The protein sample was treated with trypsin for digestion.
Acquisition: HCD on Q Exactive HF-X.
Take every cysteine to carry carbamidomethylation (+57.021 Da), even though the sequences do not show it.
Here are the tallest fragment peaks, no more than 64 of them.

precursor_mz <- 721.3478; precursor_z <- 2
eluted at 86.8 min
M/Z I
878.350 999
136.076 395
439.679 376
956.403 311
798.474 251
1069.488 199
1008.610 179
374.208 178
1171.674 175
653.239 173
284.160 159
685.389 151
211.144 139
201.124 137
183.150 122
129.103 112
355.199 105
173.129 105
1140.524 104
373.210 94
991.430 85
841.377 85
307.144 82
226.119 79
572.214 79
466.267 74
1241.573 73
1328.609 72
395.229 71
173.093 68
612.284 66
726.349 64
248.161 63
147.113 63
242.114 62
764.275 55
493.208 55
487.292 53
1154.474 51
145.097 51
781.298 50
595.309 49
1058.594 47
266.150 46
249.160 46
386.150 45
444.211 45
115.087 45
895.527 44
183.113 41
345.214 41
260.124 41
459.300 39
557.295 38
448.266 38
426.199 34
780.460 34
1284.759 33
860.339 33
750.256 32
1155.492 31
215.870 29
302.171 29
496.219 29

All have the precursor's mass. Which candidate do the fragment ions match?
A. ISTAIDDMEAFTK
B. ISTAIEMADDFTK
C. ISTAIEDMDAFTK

Option A: ISTAIDDMEAFTK.

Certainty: almost certain
Ions assigned: 129.103 [y1-18]; 147.113 [y1]; 173.129 [a2]; 183.113 [b2-18]; 201.124 [b2]; 242.114 [internal STA-18]; 248.161 [y2]; 260.124 [internal STA]; 284.160 [b3-18]; 302.171 [b3]; 345.214 [a4]; 355.199 [b4-18]; 373.210 [b4]; 395.229 [y3]; 466.267 [y4]; 595.309 [y5]; 612.284 [y11-18^2]; 726.349 [y6]; 841.377 [y7]; 956.403 [y8]; 1069.488 [y9]; 1140.524 [y10]; 1241.573 [y11]; 1328.609 [y12]
Likely interfering peptide: LKAGDTVIPLYIPQCGECK, 3+, precursor 721.37. Ions: 307.144 [y2]; 493.208 [y4]; 653.239 [y5]; 685.389 [b7]; 781.298 [y6]; 798.474 [b8]; 878.350 [y7]; 895.527 [b9]; 991.430 [y8]; 1008.610 [b10]; 1171.674 [b11]; 1284.759 [b12]